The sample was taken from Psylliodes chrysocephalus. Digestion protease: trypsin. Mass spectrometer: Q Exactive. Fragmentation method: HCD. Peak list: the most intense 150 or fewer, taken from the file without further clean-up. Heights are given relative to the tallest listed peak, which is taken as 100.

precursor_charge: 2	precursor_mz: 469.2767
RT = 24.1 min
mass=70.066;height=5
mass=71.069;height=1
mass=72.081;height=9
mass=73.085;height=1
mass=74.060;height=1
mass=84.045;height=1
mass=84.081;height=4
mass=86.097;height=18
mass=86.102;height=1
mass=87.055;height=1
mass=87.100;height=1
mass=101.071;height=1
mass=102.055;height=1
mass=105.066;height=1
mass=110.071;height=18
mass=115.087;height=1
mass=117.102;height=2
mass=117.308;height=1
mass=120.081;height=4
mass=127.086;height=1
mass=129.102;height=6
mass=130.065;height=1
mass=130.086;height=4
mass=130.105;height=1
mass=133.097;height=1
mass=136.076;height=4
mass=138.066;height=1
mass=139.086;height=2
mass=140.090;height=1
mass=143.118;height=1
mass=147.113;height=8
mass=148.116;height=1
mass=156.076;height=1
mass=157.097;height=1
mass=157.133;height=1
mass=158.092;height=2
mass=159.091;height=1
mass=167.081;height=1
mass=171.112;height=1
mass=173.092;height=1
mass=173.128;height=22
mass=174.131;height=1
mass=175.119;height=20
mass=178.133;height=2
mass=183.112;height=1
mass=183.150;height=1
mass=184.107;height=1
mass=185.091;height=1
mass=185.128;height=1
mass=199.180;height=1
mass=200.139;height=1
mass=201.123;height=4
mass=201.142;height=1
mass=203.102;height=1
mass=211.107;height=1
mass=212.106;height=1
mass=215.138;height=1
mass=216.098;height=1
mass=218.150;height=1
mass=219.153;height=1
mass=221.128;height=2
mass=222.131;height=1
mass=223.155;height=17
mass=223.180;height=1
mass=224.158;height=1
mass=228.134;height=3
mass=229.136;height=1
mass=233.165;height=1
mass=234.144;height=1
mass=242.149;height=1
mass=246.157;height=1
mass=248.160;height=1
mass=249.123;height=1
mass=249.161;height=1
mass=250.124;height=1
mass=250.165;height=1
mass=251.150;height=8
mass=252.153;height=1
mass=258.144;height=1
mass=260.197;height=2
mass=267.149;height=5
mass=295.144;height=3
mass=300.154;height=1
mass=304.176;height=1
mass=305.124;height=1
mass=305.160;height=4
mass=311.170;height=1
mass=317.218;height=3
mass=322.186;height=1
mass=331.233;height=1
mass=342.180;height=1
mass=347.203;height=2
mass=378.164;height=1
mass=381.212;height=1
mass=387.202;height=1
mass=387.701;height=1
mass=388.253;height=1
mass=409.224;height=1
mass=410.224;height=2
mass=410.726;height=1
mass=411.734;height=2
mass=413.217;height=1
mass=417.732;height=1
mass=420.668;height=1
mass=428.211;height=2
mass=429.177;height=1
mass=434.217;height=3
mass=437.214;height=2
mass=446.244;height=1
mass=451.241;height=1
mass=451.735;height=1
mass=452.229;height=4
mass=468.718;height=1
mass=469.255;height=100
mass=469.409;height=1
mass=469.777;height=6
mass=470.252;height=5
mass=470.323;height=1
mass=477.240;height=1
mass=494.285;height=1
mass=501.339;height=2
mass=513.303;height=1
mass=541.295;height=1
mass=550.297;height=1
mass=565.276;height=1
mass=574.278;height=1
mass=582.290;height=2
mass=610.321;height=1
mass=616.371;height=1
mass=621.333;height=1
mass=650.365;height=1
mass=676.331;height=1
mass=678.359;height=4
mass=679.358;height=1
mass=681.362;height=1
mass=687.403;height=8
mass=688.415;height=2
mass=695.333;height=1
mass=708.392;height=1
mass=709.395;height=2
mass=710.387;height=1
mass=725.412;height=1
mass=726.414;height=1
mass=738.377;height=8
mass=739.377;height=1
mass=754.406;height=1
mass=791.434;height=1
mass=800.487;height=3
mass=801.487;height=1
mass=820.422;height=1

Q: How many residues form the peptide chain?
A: 9 residues long.

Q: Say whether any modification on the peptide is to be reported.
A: No.

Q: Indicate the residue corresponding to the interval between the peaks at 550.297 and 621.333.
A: The residue mass of alanine (A) is 71.037, which matches the gap of 71.036.

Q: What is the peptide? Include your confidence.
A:
#1 HIADLAGIK 99%

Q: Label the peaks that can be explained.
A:
- immonium K-17, 84.081
- immonium L/I, 86.097
- immonium L/I+i, 87.100
- immonium H, 110.071
- y(1)-18, 129.102
- y(1)-17, 130.086
- y(1)-18+i, 130.105
- y(1), 147.113
- y(1)+i, 148.116
- a(2), 223.155
- a(2)+i, 224.158
- int(LAG), 242.149
- b(2), 251.150
- b(2)+i, 252.153
- y(2), 260.197
- int(IAD), 300.154
- b(3)-18, 304.176
- b(6)^2, 311.170
- y(3), 317.218
- b(3), 322.186
- y(4), 388.253
- b(4), 437.214
- y(5), 501.339
- b(5), 550.297
- y(6), 616.371
- b(6), 621.333
- a(7), 650.365
- b(7), 678.359
- b(7)+i, 679.358
- y(7), 687.403
- b(8), 791.434
- y(8), 800.487
- y(8)+i, 801.487

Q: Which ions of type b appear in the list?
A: b2, b3, b4, b5, b6, b7 and b8.

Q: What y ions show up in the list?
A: y1, y2, y3, y4, y5, y6, y7 and y8.